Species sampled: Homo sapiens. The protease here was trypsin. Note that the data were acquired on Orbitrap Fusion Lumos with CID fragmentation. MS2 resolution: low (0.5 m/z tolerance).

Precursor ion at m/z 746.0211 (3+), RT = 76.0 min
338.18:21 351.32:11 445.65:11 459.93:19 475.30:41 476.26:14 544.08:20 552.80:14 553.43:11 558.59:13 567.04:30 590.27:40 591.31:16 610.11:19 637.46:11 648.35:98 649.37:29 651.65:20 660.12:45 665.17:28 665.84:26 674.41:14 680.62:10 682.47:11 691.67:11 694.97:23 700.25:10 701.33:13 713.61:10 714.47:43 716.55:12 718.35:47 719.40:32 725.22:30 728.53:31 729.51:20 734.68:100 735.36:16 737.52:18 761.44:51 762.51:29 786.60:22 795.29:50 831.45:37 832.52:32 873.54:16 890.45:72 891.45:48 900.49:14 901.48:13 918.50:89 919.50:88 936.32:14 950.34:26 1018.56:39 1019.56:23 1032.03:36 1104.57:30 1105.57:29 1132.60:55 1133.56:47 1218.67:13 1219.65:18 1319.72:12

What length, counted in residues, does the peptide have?
Length: 16 residues.

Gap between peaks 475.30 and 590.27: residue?
Delta = 114.97; match: aspartate (D) (residue mass 115.03).

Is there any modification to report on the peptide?
Yes, this peptide carries a TMT 6/10/11-plex tag on the N-terminus.

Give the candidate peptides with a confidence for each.
(tmt)-DTSDLEQNWSLQDHYR (high)

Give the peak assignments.
y2 = 338.18, y7^2+ = 459.93, y3 = 475.30, y3 M+1 = 476.26, y8^2+ = 552.80, b8^2+ = 567.04, y4 = 590.27, y4 M+1 = 591.31, y9^2+ = 610.11, b4 = 648.35, b4 M+1 = 649.37, b9^2+ = 660.12, y5-NH3 = 701.33, y5 = 718.35, b5 = 761.44, b5 M+1 = 762.51, y12^2+ = 795.29, y6 = 831.45, b6 = 890.45, b6 M+1 = 891.45, y7-H2O = 900.49, y7 = 918.50, b7 = 1018.56, b7 M+1 = 1019.56, y8 = 1104.57, b8 = 1132.60, b8 M+1 = 1133.56, y9 = 1218.67

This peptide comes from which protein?
Coiled-coil domain-containing protein 14 (CCDC14, Q49A88), residues 185 to 200.

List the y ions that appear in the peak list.
y2, y3, y4, y5, y6, y7, y8, y9 and y12.

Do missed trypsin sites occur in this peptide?
No, none.

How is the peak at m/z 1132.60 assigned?
The ion b8 gives the peak at m/z 1132.60; it corresponds to the first 8 residues (DTSDLEQN), charge 1+.